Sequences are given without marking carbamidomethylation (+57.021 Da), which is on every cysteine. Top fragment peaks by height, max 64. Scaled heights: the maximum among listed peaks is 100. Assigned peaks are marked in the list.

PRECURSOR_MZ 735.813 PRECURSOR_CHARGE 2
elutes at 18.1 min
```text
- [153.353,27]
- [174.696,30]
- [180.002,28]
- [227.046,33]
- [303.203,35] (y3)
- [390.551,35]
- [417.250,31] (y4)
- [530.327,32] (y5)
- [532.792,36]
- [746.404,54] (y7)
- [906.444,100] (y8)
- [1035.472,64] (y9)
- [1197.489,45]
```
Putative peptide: SSTCECTDINGVK, 50%; SSTCECTDLNGVK, 50%

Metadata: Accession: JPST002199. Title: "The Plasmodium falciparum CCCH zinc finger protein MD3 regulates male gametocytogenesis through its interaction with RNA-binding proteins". Experimental condition: organism: Plasmodium falciparum. Digestion protease: trypsin. These are HCD spectra.